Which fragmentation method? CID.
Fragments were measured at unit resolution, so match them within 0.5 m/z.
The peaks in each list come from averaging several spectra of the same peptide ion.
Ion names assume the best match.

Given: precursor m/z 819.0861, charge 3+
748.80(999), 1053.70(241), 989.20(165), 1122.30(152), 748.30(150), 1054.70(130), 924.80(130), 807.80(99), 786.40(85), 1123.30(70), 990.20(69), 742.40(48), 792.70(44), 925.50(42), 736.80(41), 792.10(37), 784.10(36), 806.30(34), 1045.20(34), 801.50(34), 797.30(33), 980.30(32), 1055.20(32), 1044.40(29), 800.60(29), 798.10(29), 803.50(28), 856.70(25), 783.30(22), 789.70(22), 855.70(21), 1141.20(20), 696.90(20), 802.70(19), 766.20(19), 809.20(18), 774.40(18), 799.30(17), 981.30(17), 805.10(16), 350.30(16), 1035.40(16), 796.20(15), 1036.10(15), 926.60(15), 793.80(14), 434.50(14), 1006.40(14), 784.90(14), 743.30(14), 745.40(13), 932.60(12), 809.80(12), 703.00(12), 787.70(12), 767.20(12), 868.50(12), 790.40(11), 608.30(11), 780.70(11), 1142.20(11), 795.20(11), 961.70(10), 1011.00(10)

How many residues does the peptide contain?
Number of residues: 19.

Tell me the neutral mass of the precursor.
With 1.00728 as the proton mass, (m/z − 1.00728) × 3 = 2454.236 Da.

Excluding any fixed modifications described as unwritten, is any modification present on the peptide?
Modifications to report: none.

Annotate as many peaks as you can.
806.30 = y12++ | 924.80 = y14++ | 989.20 = y15++ | 1053.70 = y16++ | 1122.30 = y17++ | 748.80 = y17+++ | 1141.20 = b18++

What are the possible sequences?
VLHEEHVELLMEEFEFLRR [99%]

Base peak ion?
Ion y17+++ is the peak at m/z 748.80: the last 17 residues (HEEHVELLMEEFEFLRR), charge 3+.

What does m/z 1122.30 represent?
The signal at m/z 1122.30 is annotated y17++: the last 17 residues (HEEHVELLMEEFEFLRR), charge 2+.

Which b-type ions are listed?
b18.

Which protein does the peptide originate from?
Biliverdin reductase A (Blvra, P46844), residues 119 to 137.